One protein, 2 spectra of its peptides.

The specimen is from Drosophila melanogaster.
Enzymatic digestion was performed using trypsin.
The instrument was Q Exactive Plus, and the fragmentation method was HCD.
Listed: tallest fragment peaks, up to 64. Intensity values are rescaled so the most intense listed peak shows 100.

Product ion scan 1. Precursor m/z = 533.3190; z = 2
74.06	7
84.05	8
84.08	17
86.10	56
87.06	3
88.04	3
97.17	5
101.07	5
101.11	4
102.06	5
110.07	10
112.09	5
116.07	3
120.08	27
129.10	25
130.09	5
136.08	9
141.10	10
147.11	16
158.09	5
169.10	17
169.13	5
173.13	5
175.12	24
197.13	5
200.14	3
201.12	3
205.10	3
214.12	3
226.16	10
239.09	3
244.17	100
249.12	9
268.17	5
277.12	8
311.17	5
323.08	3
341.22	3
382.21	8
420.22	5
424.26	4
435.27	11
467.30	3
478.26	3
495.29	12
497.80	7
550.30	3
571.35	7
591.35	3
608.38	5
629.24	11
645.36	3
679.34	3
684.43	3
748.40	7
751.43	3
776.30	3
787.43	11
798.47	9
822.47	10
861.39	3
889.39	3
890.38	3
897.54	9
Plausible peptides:
  APVNIIVDPK (prob. 0.99)
Interpreted peaks:
- y1, 147.11
- y2, 244.17
- y5, 571.35
- y6, 684.43
- y7, 798.47
- y8, 897.54
- y9 2+, 497.80
- b2, 169.10
- b3, 268.17
- b4, 382.21
- b5, 495.29
- b6, 608.38
- b8, 822.47
- y1-H2O, 129.10
- y1-NH3, 130.09
- y2-H2O, 226.16
- b5-NH3, 478.26
- b6-NH3, 591.35
- a2, 141.10
- a5, 467.30
- PV-CO internal, 169.13
- PV internal, 197.13
- VN internal, 214.12
- PVN internal, 311.17
- NII internal, 341.22
- PVNI internal, 424.26
- imm. K-NH3, 84.08
- imm. L/I, 86.10
- imm. N, 87.06
- imm. D, 88.04
- imm. K, 101.11

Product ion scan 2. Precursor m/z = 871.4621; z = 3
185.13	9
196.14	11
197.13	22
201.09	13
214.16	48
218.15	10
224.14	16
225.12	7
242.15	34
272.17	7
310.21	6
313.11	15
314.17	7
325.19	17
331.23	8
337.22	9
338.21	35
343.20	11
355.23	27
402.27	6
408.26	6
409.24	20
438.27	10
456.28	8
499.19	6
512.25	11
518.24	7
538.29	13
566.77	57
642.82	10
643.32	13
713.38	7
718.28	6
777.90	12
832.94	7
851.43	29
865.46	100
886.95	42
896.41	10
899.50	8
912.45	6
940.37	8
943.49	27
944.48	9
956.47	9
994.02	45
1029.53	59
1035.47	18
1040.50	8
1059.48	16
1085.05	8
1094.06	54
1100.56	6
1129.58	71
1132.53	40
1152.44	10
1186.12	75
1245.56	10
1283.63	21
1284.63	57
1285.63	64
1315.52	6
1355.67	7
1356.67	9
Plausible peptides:
  QLLAEATLAFEEEGRGPQAQAALAK (prob. 0.99)
Interpreted peaks:
- y2, 218.15
- y3, 331.23
- y4, 402.27
- y14 2+, 713.38
- y15 2+, 777.90
- y16 2+, 851.43
- y17 2+, 886.95
- y18 2+, 943.49
- y19 2+, 994.02
- y20 2+, 1029.53
- y21 2+, 1094.06
- y22 2+, 1129.58
- y23 2+, 1186.12
- b2, 242.15
- b3, 355.23
- y5-NH3, 456.28
- y21-H2O 2+, 1085.05
- b2-H2O, 224.14
- b2-NH3, 225.12
- b3-H2O, 337.22
- b3-NH3, 338.21
- b4-H2O, 408.26
- b4-NH3, 409.24
- b5-NH3, 538.29
- a2, 214.16
- precursor-H2O 3+, 865.46
- LA internal, 185.13
- AE internal, 201.09
- LAE internal, 314.17

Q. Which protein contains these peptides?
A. Nonsense-mediated mRNA decay factor SMG8 (CG6729, Q9VKQ6).

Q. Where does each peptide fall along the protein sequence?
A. QLLAEATLAFEEEGRGPQAQAALAK (425-449), APVNIIVDPK (846-855).

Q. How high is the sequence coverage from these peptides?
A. Coverage = 35/944 residues = 4%.